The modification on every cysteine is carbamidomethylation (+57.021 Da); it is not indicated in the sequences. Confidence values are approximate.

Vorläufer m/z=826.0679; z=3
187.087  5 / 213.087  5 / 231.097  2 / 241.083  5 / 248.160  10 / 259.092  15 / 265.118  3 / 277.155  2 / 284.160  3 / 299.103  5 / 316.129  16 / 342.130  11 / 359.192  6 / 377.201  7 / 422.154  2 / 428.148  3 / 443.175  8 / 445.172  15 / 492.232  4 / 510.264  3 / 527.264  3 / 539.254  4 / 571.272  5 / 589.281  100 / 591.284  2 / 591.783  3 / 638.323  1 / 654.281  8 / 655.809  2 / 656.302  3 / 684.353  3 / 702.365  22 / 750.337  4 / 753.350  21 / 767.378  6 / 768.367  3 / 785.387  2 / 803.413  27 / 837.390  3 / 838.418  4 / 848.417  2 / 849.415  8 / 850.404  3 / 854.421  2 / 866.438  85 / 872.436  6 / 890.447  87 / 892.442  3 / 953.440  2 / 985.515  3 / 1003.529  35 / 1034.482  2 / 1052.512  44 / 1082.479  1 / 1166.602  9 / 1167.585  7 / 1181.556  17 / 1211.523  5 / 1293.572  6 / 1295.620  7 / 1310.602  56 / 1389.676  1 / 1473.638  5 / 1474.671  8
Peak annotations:
248.160,y2
377.201,y3
492.232,y4
589.281,y5
702.365,y6
803.413,y7
890.447,y8
1003.529,y9
1166.602,y10
1295.620,y11
510.264,b6
638.323,b7
753.350,b8
866.438,b9
1052.512,b10
1181.556,b11
1310.602,b12
359.192,y3-H2O
571.272,y5-H2O
684.353,y6-H2O
872.436,y8-H2O
985.515,y9-H2O
848.417,b9-H2O
849.415,b9-NH3
1293.572,b12-NH3
213.087,int. PD
231.097,int. ET
241.083,int. EE-H2O
259.092,int. EE
277.155,int. YL
316.129,int. WE
342.130,int. PDE
422.154,int. EEY
443.175,int. PDET
445.172,int. WEE
539.254,int. PAGANQ
First choice: VPAGANQDIWEEYLSTLPDETK (prob. 0.98)
Modifications: none
Monoisotopic mass: 2475.1805 Da
Mass error: +0.5 ppm
Backbone bonds with an ion: 15 of 21
Protein's organism: Sordaria macrospora

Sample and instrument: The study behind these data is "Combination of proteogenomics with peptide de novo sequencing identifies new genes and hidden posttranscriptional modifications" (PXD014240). organism=Sordaria macrospora. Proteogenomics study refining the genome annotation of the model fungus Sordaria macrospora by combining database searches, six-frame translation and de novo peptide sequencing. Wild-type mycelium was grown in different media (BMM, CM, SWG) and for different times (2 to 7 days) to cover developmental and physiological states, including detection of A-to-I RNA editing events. Sample conditions: strain: R19027 (wild type); genotype: wild type; genome: PRJNA391581; material: mycelium; time: 7 days; medium: BMM liquid medium; method: trypsin digestion, pH 8. The protease here was trypsin.